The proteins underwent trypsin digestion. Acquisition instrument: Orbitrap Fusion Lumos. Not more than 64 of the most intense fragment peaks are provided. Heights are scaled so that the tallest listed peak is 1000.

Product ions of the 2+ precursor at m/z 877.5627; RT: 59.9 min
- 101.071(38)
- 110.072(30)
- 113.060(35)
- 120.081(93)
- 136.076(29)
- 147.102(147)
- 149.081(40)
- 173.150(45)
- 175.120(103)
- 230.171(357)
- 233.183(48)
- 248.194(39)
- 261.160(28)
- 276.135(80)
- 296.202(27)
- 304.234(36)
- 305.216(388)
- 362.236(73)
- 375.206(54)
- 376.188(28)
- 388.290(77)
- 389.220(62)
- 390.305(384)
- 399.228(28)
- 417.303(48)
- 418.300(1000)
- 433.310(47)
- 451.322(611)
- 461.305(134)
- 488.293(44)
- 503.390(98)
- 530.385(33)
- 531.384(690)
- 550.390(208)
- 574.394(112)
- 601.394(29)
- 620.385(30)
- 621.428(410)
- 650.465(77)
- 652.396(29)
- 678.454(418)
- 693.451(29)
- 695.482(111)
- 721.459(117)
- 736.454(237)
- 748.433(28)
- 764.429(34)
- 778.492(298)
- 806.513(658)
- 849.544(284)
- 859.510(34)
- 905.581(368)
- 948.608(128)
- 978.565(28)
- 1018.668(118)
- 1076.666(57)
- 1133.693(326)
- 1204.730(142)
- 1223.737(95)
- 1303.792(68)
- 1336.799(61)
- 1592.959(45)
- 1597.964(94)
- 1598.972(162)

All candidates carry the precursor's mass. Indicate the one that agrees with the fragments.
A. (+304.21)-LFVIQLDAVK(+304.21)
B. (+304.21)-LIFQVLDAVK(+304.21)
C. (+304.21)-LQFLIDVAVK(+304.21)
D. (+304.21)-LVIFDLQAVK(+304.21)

B

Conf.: near certain
Peak assignments:
418.300: b1
531.384: b2
806.513: b4
451.322: y1
678.454: b3
621.428: y3
305.216: cleaved tag
390.305: a1
905.581: b5
1133.693: b7
849.544: y5
736.454: y4
550.390: y2
1204.730: b8
948.608: y6
1018.668: b6
503.390: a2
1223.737: y8
120.081: Imm-F
276.135: internal FQ
650.465: a3
1303.792: b9
389.220: internal IFQ
1076.666: y7
375.206: internal FQV
433.310: y1-18
101.071: Imm-Q
261.160: internal IF
399.228: internal VLDA